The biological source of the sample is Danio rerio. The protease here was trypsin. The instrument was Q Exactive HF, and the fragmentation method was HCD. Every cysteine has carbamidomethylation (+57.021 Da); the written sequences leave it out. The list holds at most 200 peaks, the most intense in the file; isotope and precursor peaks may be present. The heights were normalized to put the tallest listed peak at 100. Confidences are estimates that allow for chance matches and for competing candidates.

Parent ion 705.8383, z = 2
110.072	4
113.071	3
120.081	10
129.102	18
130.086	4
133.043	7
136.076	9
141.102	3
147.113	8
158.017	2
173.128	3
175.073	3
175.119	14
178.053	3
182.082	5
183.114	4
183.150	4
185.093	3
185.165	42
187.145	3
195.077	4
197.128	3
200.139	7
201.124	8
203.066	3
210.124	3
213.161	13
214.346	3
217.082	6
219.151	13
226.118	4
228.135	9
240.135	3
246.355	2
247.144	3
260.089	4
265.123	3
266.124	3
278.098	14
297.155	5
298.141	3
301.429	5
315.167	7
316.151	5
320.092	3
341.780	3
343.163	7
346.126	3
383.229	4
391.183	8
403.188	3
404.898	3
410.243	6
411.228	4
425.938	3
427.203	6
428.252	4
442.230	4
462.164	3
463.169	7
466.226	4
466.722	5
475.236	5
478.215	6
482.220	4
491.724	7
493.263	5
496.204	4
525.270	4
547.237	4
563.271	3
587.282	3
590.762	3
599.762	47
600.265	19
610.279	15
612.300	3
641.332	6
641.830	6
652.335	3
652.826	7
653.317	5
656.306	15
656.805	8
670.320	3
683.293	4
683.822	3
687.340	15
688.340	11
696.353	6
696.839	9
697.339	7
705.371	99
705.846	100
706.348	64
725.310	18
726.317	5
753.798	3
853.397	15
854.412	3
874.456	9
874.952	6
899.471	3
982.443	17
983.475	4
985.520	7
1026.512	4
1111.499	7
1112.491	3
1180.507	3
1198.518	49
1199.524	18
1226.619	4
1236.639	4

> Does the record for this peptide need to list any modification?
No, there is none to report.

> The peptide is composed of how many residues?
Residues: 11.

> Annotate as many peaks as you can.
y_1 +R: 175.12
y_3 +CF: 482.22
y_4 +Q: 610.28
y_5 +D: 725.31
y_6 +K: 853.40
y_6^2+: 427.20
y_7 +E: 982.44
y_7^2+: 491.72
y_9 +SE: 1198.52
y_9^2+: 599.76
y_10^2+ +I: 656.31
b_2 +VI: 213.16
y_8-18^2+: 547.24
y_9-18: 1180.51
y_9-18^2+: 590.76
b_4-18: 411.23
a_2: 185.17
p-18^2+: 696.84
internal IS-28: 173.13
internal IS-18: 183.11
internal IS: 201.12
internal SE: 217.08
internal SEE: 346.13
imm F: 120.08
imm C(cam): 133.04
y_9^2+ 13C: 600.27
y_10^2+ 13C: 656.81
p-18^2+ 13C: 697.34
y_5 13C: 726.32
y_9 13C: 1199.52

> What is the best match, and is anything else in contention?
1. VISEEKDQCFR (confidence 99%)

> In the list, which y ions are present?
y1, y3, y4, y5, y6, y7, y9 and y10.